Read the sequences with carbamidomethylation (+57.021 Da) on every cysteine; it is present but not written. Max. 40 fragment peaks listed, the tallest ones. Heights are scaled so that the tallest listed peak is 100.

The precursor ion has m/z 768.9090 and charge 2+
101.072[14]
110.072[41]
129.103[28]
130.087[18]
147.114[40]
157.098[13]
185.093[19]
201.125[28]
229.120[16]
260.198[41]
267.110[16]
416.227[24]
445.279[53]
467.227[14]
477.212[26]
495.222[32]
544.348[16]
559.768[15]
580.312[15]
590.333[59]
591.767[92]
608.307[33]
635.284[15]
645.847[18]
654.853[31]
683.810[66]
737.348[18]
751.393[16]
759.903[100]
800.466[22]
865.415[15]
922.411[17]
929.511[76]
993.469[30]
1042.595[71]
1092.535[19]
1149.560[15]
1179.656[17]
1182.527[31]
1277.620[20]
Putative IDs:
  Q[Deamidated]VEHLEQQVGQLK (0.99)
Mods: deamidation on Q1 | Formula: C66H109N19O23 | Mass error: +5.9 ppm | Bond coverage: 11 of 12 | From protein: Involucrin (IVL, P07476) | Position in protein: 419-431 | Order taken from the database: Q1-V2
Peak labels:
  101.072 imm(Q)
  110.072 imm(H)
  129.103 y1-H2O+
  130.087 y1-NH3+
  147.114 y1+
  157.098 int. VG
  201.125 a2+
  229.120 b2+
  260.198 y2+
  267.110 int. EH
  445.279 y4+
  467.227 a4+
  477.212 b4-H2O+
  495.222 b4+
  544.348 y5+
  580.312 a5+
  590.333 y10++
  608.307 b5+
  645.847 y11-H2O++
  654.853 y11++
  737.348 b6+
  759.903 precursor-H2O++
  800.466 y7+
  865.415 b7+
  929.511 y8+
  993.469 b8+
  1042.595 y9+
  1092.535 b9+
  1149.560 b10+
  1179.656 y10+
  1277.620 b11+

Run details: Biological source: Homo sapiens. Experimental condition: material: saliva; clinical group: healthy. Enzyme used for proteolysis: trypsin. These are HCD spectra.